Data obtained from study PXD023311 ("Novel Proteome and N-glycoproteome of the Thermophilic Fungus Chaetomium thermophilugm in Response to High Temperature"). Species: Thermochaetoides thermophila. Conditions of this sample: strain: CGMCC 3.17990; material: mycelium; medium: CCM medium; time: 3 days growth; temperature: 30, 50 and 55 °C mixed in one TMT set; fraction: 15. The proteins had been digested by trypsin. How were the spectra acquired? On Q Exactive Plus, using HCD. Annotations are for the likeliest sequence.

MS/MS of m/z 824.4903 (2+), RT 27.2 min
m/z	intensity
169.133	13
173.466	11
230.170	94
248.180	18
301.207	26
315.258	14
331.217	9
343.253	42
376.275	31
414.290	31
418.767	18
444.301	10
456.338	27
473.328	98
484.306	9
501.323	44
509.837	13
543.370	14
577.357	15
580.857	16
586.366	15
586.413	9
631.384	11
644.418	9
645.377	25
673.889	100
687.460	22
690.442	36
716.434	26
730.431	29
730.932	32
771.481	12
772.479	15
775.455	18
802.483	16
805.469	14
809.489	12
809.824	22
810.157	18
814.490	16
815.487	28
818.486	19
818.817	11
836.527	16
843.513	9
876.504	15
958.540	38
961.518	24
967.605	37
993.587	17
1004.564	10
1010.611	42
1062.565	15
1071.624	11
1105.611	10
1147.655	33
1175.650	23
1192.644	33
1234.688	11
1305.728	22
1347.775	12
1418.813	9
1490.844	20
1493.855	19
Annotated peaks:
y1	376.275
y2	473.328
y3	586.413
y4	687.460
y5	802.483
y8	1147.655
y9	1234.688
y10	1347.775
b1	301.207
b2	414.290
b3	501.323
b7	961.518
b8	1062.565
b9	1175.650
parent-H2O++	815.487
intact tag	230.170
Matches:
1. [TMT6plex]-ALSPFTDTLPK[TMT6plex] (0.99)
Modifications: a TMT 6/10/11-plex tag on the N-terminus and a TMT 6/10/11-plex tag on K11
Elemental formula: C71[13C]8H128N14[15N]2O21
Precursor error: +0.7 ppm
Matched intensity: 35%
Backbone bonds with an ion: 8 of 10
Neutral mass: 1646.966 Da
Order not fixed by the main ion series: P4-T6